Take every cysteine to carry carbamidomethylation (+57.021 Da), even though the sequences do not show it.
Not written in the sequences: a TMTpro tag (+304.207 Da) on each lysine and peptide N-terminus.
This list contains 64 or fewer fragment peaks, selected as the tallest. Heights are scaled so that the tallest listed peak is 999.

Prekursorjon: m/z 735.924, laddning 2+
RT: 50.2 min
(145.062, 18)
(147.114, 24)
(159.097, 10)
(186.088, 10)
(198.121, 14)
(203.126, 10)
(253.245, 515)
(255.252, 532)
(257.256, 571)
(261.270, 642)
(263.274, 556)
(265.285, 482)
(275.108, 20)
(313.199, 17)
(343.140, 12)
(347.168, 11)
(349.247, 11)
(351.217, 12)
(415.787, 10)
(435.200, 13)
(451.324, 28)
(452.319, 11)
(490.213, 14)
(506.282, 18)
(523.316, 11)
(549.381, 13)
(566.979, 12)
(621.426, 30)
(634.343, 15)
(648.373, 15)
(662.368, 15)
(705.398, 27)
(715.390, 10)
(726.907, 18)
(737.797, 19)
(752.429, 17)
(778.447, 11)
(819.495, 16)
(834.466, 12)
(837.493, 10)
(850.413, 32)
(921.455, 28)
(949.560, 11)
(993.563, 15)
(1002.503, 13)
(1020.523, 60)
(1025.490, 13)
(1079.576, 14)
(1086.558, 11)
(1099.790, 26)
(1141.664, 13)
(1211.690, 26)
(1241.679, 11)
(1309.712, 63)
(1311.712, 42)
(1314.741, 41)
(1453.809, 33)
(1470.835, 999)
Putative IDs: {"SNQTDAVK": "high"}
Molecular formula: C50[13C]14H109N13[15N]4O21; Matched intensity: 24%; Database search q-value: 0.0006; Order taken from the database: T4-D5
Fragment ions: 451.324 [y_1 +K]; 621.426 [y_3 +AV]; 837.493 [y_5 +TD]; 1079.576 [y_7 +NQ]; 506.282 [b_2 +SN]; 634.343 [b_3 +Q]; 850.413 [b_5 +TD]; 921.455 [b_6 +A]; 1020.523 [b_7 +V]; 819.495 [y_5-H2O]; 1002.503 [b_7-H2O]; 726.907 [precursor-H2O^2+]; 1470.835 [precursor]

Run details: Taxonomy: Cricetulus griseus. The study examines how S-sulfocysteine, a cysteine derivative used in feeds, is taken up and metabolized by antibody-producing CHO-K1 GS cells during a fed-batch process. Cells fed cysteine or S-sulfocysteine were sampled over culture days for metabolomics and TMT-based proteomics. These runs are high-pH fractions of one TMT-multiplexed day-10 proteome sample. Sample details: run type: fraction series; strain: CHO-K1 GS; material: cells; extract: tryptic peptides, high pH reversed-phase fraction; fraction: fraction 2. Cleavage enzyme: trypsin. Instrument | timsTOF Pro.